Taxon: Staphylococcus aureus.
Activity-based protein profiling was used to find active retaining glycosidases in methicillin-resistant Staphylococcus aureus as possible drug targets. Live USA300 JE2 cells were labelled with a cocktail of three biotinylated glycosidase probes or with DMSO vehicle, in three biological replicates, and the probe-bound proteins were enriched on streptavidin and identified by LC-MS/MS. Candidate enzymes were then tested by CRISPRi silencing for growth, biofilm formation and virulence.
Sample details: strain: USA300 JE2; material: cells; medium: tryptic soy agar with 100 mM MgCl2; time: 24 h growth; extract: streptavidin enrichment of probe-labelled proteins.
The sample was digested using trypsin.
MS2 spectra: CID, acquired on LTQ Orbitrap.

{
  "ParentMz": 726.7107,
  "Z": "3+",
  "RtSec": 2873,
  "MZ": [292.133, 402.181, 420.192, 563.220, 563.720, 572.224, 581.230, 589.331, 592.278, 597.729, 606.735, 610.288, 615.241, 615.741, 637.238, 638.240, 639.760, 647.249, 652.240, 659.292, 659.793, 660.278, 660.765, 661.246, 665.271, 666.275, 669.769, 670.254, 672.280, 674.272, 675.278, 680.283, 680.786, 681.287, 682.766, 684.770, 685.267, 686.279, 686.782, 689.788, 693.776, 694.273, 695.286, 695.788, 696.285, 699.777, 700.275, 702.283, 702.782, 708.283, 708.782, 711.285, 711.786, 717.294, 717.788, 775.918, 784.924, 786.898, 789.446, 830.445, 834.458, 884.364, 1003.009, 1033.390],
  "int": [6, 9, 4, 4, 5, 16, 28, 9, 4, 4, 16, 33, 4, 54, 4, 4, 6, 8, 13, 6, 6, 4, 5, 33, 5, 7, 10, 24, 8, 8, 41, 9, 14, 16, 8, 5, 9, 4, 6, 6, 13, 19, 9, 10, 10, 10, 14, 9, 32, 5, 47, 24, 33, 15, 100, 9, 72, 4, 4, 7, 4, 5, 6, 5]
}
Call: TDFFVPNNVQVQSLTEAIR
Assignment confidence: low, 60%
Precursor neutral mass: 2177.110 Da
Fragment ions: 589.331 [y5]; 592.278 [b5-H2O]; 610.288 [b5]; 775.918 [y14-H2O(2+)]; 784.924 [y14(2+)]; 789.446 [y7]; 834.458 [y15(2+)]